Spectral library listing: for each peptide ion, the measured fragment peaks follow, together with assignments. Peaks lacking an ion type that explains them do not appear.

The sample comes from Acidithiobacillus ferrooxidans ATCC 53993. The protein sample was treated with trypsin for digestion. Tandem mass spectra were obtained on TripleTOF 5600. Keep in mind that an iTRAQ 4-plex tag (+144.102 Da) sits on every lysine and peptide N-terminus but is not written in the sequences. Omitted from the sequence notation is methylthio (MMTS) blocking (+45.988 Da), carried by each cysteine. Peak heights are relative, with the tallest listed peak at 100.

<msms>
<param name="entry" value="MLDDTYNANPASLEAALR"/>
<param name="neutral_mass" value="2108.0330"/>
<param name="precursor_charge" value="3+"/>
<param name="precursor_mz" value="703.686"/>
<mz>136.074 145.110 271.162 276.151 430.275 504.265 559.324 569.295 619.292 720.336 759.432 813.456 830.477 855.409 883.405 927.532 1068.489</mz>
<relInt>47.3 24.5 12.5 16.8 37.1 28.0 24.4 13.7 90.7 66.7 55.1 16.6 57.5 15.0 21.2 100.0 26.2</relInt>
<ann>"imm(Y)" "whole tag" "y5-H2O²⁺" "b1" "y4" "b3" "y5" "int. PASLEA" "b4" "b5" "y7" "y8-NH3" "y8" "a6" "b6" "y9" "b8"</ann>
</msms>
Estimated confidence: confident, 99%

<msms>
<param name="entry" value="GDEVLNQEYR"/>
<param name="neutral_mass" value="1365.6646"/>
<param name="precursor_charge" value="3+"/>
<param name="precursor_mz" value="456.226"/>
<mz>145.109 175.121 317.159 418.203 446.206 467.219 545.266 692.301 709.329</mz>
<relInt>16.9 21.7 51.7 20.2 100.0 11.7 40.1 12.0 21.9</relInt>
<ann>"whole tag" "y1" "b2" "a3" "b3" "y3" "b4" "y5-NH3" "y5"</ann>
</msms>
Estimated confidence: confident, 98%